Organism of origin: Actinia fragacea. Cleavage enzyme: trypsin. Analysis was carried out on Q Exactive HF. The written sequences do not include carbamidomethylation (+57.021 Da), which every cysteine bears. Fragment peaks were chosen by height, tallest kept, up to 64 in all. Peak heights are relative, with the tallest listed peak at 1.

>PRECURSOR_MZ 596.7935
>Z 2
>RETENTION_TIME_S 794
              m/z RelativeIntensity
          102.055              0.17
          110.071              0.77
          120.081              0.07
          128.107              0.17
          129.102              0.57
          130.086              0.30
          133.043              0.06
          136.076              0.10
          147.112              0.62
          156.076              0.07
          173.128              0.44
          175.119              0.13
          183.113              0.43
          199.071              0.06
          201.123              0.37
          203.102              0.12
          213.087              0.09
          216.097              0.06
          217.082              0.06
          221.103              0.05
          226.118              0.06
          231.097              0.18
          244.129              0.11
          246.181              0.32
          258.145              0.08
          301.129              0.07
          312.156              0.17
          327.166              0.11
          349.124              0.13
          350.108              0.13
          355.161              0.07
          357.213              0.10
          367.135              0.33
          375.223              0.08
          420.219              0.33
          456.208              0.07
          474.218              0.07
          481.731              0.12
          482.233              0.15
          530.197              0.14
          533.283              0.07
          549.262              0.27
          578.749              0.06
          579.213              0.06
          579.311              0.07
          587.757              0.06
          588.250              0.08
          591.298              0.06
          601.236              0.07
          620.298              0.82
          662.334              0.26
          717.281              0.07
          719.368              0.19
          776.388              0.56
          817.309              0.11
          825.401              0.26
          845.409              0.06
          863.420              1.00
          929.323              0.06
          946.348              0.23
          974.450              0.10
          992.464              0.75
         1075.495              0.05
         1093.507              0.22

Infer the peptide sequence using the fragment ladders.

Precursor record: m/z 596.7935 | charge 2+ | neutral mass 1191.572 Da.

y ladder, read from the C-terminal end, beginning with water plus a proton (19.018):
y1 175.119: +156.101 = R
y(n) 420.219: +245.100 = a gap consistent with M + N
y(n) 549.262: +129.043 = E
y(n) 620.298: +71.036 = A
y(n) 719.368: +99.070 = V
y(n) 776.388: +57.020 = G
y(n) 863.420: +87.032 = S
y(n) 992.464: +129.044 = E
y(n) 1093.507: +101.043 = T
Interval from the last y ion to the full peptide (MH+): 99.07 = V

b-ion series, N-terminus onward, starting at 1.007 (a proton):
b2 201.123: +200.116 = a gap consistent with L/I + S, or T + V
b(n) 474.218: +273.095 = a gap consistent with C(+57.02) + L/I, or S + W

These singly charged ions give only part of the sequence: VTESGVAE<gap 245.100>R.

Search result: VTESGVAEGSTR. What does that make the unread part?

The gap of 245.100 is GST, calculated 245.101.
Its calculated mass is 1191.573 Da, and the precursor gives 1191.572.

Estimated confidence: 0.99
Fragment annotation: {"immonium E": 102.055, "a2": 173.128, "y1": 175.119, "b2-H2O": 183.113, "internal ES-H2O": 199.071, "b2": 201.123, "internal TE-CO": 203.102, "internal TE-H2O": 213.087, "internal ES": 217.082, "internal SGV-H2O": 226.118, "internal TE": 231.097, "internal SGV": 244.129, "b3-H2O": 312.156, "y4": 420.219, "b5-H2O": 456.208, "b5": 474.218, "y5": 549.262, "y6": 620.298, "y7": 719.368, "y8": 776.388, "y9-H2O": 845.409, "y9": 863.420, "y10-H2O": 974.450, "y10": 992.464, "y11-H2O": 1075.495, "y11": 1093.507}